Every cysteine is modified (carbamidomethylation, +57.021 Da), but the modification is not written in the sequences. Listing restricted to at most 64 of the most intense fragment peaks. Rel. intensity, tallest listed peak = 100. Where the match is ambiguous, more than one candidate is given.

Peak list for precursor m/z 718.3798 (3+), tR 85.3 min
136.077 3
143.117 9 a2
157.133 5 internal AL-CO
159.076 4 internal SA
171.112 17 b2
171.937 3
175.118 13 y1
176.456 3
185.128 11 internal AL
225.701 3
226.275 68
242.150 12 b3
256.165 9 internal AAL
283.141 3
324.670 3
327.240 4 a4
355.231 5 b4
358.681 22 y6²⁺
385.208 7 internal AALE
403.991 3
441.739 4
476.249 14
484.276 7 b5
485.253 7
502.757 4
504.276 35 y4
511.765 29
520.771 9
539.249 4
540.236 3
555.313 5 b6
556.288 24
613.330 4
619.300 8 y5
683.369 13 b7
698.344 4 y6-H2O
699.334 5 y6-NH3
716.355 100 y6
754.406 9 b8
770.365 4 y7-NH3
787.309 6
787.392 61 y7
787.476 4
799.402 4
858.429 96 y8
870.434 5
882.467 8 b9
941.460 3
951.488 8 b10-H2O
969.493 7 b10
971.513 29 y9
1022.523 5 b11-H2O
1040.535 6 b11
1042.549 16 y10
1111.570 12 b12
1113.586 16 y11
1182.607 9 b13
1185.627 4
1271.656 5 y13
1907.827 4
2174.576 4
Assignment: VAALEAQAQSAAALAAPDSLER - 0.99
Modifications: none | Elemental formula: C91H153N27O33 | Calculated mass: 2152.1124 Da | Intensity explained: 72% | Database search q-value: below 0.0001 | Protein match: Uncharacterized protein (CHLRE_11g468050v5, A0A2K3D836) | Protein positions: 300-321 | Taxon: Chlamydomonas reinhardtii

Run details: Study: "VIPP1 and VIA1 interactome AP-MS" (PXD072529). The study covers Synechocystis sp. PCC 6803 and Chlamydomonas reinhardtii. Sample details: extract: co-immunoprecipitation eluate, in-gel trypsin digest. Digestion was done with trypsin. These are HCD spectra.